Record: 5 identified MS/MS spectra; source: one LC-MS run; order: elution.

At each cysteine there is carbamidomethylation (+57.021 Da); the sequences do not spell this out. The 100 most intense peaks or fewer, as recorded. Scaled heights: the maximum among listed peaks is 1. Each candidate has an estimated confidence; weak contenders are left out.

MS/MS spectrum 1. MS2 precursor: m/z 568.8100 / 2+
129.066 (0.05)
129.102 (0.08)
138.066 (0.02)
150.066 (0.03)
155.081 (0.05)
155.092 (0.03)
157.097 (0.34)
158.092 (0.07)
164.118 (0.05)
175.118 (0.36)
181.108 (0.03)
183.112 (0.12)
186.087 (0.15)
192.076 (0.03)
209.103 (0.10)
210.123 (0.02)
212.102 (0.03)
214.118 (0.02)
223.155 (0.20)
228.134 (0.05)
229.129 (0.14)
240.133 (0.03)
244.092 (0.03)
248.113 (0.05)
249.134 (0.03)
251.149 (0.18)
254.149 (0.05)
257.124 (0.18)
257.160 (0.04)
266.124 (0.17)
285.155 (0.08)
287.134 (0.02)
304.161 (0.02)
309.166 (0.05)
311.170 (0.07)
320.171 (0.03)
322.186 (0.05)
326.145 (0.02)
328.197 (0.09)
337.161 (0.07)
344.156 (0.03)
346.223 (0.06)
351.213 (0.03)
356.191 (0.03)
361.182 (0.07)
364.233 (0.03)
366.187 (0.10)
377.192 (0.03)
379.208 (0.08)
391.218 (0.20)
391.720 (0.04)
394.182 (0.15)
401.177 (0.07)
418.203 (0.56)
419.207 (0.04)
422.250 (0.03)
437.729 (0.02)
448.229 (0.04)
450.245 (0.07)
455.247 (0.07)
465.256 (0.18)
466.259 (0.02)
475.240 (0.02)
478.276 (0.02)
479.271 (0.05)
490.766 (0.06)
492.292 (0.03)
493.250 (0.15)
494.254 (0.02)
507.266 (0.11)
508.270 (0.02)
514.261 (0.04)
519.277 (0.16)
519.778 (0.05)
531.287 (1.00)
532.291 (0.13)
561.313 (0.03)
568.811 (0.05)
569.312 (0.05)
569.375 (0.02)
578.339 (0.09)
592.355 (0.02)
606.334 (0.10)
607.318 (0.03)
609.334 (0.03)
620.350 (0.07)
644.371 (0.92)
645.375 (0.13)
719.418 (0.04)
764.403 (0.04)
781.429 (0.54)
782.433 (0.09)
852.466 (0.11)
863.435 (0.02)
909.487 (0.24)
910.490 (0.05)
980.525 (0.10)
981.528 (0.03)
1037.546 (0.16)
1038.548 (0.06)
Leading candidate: VGAGAHLLGGER [very high, 99%]
Peak assignments: y5 at 531.287, y6 at 644.371, y4 at 418.203, y7 at 781.429, y1 at 175.118, b2 at 157.097, y9 at 909.487, y7++ at 391.218, internal HL-CO at 223.155, internal HL at 251.149, internal GAGA at 257.124, a6 at 465.256, internal GAH at 266.124, y11++ at 519.277, y11 at 1037.546, b6 at 493.250, internal GAG at 186.087, y6 isotope at 645.375, y5 isotope at 532.291, y8 at 852.466, internal AH at 209.103, y10 at 980.525, b7 at 606.334, a7 at 578.339, y7 isotope at 782.433, a5 at 328.197, b4 at 285.155, a2 at 129.102, internal GAHL at 379.208, y1-NH3 at 158.092, y4-NH3 at 401.177, y3 at 361.182, internal AGAH at 337.161, y9++ at 455.247, y11 isotope at 1038.548, y10++ at 490.766, y11++ isotope at 519.778, internal AHL at 322.186, b3 at 228.134, prec++ at 568.811, y9 isotope at 910.490, prec++ isotope at 569.312, internal GA at 129.066, b8 at 719.418, y4 isotope at 419.207, y7++ isotope at 391.720, y5-NH3 at 514.261, y7-NH3 at 764.403, a4 at 257.160, internal GGE at 244.092, internal HLL at 364.233, y10 isotope at 981.528, y3-NH3 at 344.156, internal AH-CO at 181.108, b5 at 356.191, b3-H2O at 210.123, a6 isotope at 466.259, y2 at 304.161, y2-NH3 at 287.134, b6-H2O at 475.240, b6 isotope at 494.254

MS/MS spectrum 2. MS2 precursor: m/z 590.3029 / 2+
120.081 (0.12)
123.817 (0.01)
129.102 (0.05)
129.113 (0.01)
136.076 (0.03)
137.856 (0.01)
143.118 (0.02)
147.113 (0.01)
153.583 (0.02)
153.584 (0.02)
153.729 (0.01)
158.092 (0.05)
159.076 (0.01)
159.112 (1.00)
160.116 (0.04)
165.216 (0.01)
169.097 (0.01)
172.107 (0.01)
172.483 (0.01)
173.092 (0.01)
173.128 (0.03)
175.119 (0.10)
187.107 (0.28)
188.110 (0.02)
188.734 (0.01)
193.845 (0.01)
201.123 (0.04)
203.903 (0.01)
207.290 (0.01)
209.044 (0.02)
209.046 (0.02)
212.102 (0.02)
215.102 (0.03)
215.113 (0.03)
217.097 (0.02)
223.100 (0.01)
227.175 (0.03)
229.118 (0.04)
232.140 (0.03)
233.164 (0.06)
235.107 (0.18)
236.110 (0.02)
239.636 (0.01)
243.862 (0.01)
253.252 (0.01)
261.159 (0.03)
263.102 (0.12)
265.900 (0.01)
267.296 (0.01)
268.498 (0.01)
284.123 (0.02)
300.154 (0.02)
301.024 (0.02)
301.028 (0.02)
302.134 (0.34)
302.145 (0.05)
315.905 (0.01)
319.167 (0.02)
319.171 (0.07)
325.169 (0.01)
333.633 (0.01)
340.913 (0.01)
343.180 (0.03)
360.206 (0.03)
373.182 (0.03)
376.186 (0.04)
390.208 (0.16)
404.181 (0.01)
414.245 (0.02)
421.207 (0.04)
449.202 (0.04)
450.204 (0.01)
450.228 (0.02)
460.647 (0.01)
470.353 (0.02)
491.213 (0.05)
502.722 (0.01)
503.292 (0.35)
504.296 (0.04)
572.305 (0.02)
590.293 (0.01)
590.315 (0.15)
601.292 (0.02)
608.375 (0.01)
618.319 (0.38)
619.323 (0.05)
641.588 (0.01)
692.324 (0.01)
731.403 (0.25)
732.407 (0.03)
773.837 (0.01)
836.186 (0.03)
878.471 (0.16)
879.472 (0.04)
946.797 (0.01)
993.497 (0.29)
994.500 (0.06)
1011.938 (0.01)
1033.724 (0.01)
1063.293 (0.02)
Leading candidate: SVDFIDIASGR [very high, 99%]
Peak assignments: a2 at 159.112, y6 at 618.319, y5 at 503.292, b3 at 302.134, y9 at 993.497, b2 at 187.107, y7 at 731.403, internal DF-CO at 235.107, y8 at 878.471, y4 at 390.208, internal DF at 263.102, F immonium at 120.081, y1 at 175.119, y3 at 319.171, y9 isotope at 994.500, internal FI-CO at 233.164, y3-NH3 at 302.145, y6 isotope at 619.323, y1-NH3 at 158.092, internal DFID at 491.213, internal ID at 229.118, a2 isotope at 160.116, internal DFI at 376.186, a4 at 421.207, b4 at 449.202, y5 isotope at 504.296, y8 isotope at 879.472, internal ID-CO at 201.123, y2-NH3 at 215.113, internal VD at 215.102, y2 at 232.140, y4-NH3 at 373.182, internal FI at 261.159, y7 isotope at 732.407, internal DF-CO isotope at 236.110, y6-NH3 at 601.292, b3-H2O at 284.123, internal DIA at 300.154, b2 isotope at 188.110, internal AS at 159.076, b4 isotope at 450.204, b2-H2O at 169.097, R immonium at 129.113

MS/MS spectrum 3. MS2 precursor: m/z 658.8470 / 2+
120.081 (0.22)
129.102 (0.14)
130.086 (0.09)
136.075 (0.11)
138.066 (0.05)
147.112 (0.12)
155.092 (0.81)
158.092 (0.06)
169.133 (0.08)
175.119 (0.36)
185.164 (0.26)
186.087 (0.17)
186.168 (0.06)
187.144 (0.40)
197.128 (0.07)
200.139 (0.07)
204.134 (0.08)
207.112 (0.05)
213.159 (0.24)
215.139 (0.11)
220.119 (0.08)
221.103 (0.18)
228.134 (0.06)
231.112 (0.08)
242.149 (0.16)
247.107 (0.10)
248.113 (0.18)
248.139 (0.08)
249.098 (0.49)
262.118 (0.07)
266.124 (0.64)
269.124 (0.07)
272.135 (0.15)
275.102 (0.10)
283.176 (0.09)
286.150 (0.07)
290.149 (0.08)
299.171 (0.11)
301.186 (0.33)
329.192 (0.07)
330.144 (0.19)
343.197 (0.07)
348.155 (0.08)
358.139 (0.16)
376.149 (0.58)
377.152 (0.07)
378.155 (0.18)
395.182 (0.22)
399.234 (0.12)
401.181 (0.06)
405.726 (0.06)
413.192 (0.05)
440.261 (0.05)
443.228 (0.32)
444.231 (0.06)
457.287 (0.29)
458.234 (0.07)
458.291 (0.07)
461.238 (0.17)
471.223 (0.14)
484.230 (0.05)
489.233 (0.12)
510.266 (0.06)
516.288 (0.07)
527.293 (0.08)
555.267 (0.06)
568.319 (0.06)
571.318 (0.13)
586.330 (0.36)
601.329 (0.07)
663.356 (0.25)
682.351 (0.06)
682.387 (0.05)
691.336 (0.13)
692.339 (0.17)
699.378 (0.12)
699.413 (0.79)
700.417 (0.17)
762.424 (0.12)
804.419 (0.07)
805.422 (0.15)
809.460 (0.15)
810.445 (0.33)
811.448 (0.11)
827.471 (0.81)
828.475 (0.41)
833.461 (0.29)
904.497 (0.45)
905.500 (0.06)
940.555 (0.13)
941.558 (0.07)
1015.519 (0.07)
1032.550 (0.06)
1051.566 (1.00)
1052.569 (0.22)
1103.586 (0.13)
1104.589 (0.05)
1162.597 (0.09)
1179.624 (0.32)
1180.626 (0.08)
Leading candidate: HQFAAVFNINR [very high, 99%]
Peak assignments: y9 at 1051.566, b2 at 266.124, b2-NH3 at 249.098, y8 at 904.497, y1 at 175.119, y10 at 1179.624, y7 at 833.461, y5 at 663.356, b3-H2O at 395.182, F immonium at 120.081, y9 isotope at 1052.569, b2-H2O at 248.113, internal AAV at 242.149, y2-NH3 at 272.135, y6 at 762.424, y10-NH3 at 1162.597, internal FAA at 290.149, y10 isotope at 1180.626, y4 at 516.288, y1-NH3 at 158.092, b5 at 555.267, y8 isotope at 905.500, b3 at 413.192, b4 at 484.230

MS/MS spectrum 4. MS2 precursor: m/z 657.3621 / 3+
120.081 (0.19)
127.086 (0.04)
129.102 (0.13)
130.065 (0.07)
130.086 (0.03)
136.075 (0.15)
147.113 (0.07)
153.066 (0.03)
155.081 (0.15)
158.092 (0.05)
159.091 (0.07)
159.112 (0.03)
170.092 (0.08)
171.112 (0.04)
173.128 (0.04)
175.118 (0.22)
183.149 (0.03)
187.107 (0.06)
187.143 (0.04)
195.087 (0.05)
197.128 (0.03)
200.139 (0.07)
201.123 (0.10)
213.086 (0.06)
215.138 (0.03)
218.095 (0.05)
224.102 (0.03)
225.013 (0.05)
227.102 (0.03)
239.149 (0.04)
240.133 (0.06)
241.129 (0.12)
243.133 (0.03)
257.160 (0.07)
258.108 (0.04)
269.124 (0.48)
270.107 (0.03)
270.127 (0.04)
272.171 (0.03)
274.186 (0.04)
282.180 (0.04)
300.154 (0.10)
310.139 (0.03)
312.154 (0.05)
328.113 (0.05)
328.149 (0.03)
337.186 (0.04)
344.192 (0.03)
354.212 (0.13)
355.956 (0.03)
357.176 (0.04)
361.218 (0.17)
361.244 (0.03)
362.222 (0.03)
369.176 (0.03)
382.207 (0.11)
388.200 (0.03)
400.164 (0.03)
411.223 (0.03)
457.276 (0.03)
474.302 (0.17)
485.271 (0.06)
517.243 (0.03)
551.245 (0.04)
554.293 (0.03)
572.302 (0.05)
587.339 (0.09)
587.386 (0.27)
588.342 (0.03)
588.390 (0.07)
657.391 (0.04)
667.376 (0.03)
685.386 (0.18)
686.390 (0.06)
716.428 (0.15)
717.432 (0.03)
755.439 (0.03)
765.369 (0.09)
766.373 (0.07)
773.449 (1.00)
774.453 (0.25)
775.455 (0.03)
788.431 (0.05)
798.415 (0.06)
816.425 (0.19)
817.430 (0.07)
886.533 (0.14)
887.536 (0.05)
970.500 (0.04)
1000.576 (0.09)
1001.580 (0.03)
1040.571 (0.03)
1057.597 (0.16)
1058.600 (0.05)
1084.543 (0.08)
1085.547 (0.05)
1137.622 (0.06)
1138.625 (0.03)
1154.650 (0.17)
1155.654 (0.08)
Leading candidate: KQEVSIMPGNIGELLSVR [very high, 99%]
Peak assignments: y7 at 773.449, internal PGN at 269.124, y5 at 587.386, y7 isotope at 774.453, y1 at 175.118, b2-H2O++ at 120.081, b7 at 816.425, b6 at 685.386, y11 at 1154.650, y4 at 474.302, y3 at 361.218, y10 at 1057.597, internal PG at 155.081, y6 at 716.428, y8 at 886.533, internal PGNI at 382.207, internal SI at 201.123, internal IGE at 300.154, y9 at 1000.576, b10 at 1084.543, y11 isotope at 1155.654, b2 at 257.160, y5 isotope at 588.390, b7 isotope at 817.430, y11-NH3 at 1137.622, internal VS at 187.107, b7-H2O at 798.415, b4 at 485.271, b6 isotope at 686.390, b2-NH3 at 240.133, y8 isotope at 887.536, b5 at 572.302, a7 at 788.431, b10 isotope at 1085.547, y1-NH3 at 158.092, y10 isotope at 1058.600, internal QE at 258.108, internal IG at 171.112, internal PGN isotope at 270.127, internal QEV at 357.176, y2 at 274.186, internal PG-CO at 127.086, a6 at 657.391, b9 at 970.500, internal SI-CO at 173.128, b2-H2O at 239.149, internal VS-CO at 159.112, b6-H2O at 667.376, y4-NH3 at 457.276, y3-NH3 at 344.192, y7-H2O at 755.439, y9 isotope at 1001.580, internal EL at 243.133, y10-NH3 at 1040.571, internal EL-CO at 215.138, y11-NH3 isotope at 1138.625, y6 isotope at 717.432, y7 2nd isotope at 775.455, y3 isotope at 362.222, b5-H2O at 554.293, b3-NH3 at 369.176, internal MPGN at 400.164

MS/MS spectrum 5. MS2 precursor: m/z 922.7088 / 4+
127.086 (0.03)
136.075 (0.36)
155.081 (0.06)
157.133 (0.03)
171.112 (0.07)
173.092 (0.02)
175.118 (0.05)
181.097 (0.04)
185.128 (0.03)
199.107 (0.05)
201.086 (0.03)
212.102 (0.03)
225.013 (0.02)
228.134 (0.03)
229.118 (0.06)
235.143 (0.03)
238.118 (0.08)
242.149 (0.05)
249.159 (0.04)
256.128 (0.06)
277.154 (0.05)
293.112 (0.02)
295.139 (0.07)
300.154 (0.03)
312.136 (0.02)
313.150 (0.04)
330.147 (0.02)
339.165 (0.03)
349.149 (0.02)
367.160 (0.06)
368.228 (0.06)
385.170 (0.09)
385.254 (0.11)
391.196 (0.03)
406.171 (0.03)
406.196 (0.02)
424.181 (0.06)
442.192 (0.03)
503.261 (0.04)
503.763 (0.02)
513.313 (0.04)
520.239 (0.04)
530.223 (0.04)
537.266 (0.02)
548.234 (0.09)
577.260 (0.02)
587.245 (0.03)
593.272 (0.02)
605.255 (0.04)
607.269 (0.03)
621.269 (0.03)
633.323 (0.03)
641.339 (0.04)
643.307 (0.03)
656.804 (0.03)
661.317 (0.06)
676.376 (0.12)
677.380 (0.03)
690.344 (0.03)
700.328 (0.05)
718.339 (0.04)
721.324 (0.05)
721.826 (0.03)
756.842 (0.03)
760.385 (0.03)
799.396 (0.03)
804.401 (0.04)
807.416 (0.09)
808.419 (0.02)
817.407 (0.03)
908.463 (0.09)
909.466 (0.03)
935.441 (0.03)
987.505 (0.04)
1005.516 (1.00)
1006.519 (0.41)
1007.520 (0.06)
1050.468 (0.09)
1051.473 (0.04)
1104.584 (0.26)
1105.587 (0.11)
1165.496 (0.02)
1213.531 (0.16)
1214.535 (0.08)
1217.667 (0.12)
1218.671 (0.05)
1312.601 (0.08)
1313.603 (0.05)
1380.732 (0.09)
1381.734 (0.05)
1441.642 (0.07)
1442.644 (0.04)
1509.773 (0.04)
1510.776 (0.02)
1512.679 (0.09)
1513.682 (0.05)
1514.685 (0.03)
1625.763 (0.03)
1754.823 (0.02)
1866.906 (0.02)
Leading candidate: YLNIHYMDYVEALGALGPGTEYIVPTMYQPIR [very high, 99%]
Peak assignments: y8 at 1005.516, y8 isotope at 1006.519, Y immonium at 136.075, y9 at 1104.584, b9 at 1213.531, y10 at 1217.667, y5 at 676.376, y3 at 385.254, y9 isotope at 1105.587, internal PGTE at 385.170, internal PGTEY at 548.234, b12 at 1512.679, y6 at 807.416, b8 at 1050.468, y11 at 1380.732, y7 at 908.463, internal PGT-H2O at 238.118, b10 at 1312.601, b9 isotope at 1214.535, b11 at 1441.642, internal LG at 171.112, y8 2nd isotope at 1007.520, internal PGT at 256.128, y3-NH3 at 368.228, internal PGTEYI at 661.317, internal GP at 155.081, internal VE at 229.118, y1 at 175.118, internal ALG at 242.149, internal PT at 199.107, b10 isotope at 1313.603, y10 isotope at 1218.671, b11++ at 721.324, y11 isotope at 1381.734, b12 isotope at 1513.682, b2 at 277.154, b6 at 804.401, y12 at 1509.773, y8++ at 503.261, internal PT-H2O at 181.097, a2 at 249.159, b8 isotope at 1051.473, b11 isotope at 1442.644, b5 at 641.339, y4 at 513.313, internal GPGT at 313.150, y8-H2O at 987.505, internal VEA at 300.154, b11++ isotope at 721.826, b7 at 935.441, y7 isotope at 909.466, internal GPG at 212.102, b12++ at 756.842, internal LN at 228.134, internal PTMYQ at 621.269, b9++ at 607.269, y5 isotope at 677.380, internal AL at 185.128, internal EA at 201.086, b10++ at 656.804, b3 at 391.196, b13 at 1625.763, internal AL-CO at 157.133, b12 2nd isotope at 1514.685, internal GP-CO at 127.086, y6 isotope at 808.419, internal PTM at 330.147, internal EA-CO at 173.092, internal PTM-H2O at 312.136, internal EY at 293.112, internal EYI at 406.196, b16 at 1866.906, y12 isotope at 1510.776, y8++ isotope at 503.763

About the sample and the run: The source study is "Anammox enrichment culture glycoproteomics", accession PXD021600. Species in the dataset: Candidatus Kuenenia stuttgartensis and Candidatus Brocadia sapporoensis. Sample details: material: enrichment culture biomass. The sample was digested using trypsin. Spectra were recorded on Q Exactive using HCD fragmentation.